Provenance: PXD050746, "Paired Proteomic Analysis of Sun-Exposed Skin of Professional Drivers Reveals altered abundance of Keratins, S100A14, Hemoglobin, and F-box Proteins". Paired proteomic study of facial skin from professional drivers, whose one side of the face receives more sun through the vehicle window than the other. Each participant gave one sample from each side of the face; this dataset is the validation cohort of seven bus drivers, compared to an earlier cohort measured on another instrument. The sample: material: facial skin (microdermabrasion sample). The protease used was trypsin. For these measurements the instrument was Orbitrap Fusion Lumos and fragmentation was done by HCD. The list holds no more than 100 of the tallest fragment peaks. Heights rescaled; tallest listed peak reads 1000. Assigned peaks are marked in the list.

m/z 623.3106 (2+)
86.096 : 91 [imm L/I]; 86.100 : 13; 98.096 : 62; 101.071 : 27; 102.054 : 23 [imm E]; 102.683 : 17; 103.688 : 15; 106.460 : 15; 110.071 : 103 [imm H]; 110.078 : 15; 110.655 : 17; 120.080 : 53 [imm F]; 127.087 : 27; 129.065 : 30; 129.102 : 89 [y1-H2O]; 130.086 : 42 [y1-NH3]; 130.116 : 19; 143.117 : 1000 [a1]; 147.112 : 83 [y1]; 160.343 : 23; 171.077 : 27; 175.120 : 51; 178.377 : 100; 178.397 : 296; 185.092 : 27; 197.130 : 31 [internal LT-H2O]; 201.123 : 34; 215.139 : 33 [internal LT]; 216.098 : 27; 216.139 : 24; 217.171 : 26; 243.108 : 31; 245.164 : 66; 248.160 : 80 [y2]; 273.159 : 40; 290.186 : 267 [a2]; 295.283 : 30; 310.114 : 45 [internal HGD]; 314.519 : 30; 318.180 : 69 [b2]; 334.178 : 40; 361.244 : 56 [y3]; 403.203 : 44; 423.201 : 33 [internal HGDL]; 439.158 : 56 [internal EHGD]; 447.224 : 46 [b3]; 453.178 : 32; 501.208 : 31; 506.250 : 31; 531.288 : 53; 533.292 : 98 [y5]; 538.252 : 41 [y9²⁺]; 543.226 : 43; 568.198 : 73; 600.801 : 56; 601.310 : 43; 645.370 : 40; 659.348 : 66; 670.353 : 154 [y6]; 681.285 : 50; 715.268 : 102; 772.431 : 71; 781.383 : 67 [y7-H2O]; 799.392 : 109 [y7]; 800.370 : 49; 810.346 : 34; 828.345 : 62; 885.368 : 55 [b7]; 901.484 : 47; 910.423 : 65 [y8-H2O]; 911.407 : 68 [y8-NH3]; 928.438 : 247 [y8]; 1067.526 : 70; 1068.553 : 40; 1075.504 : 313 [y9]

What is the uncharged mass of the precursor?
Multiplying (m/z − 1.00728) by 2 gives a neutral mass of 1244.607 Da.

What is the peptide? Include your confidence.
{"[Carbamidomethyl]-IFEEHGDLTK": 0.85}

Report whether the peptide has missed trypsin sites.
Missed sites: 0.

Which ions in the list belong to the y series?
y1, y2, y3, y5, y6, y7, y8 and y9.

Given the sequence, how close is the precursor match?
Calculated m/z 623.3091 implies an error of +2.4 ppm.

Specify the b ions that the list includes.
b2, b3 and b7.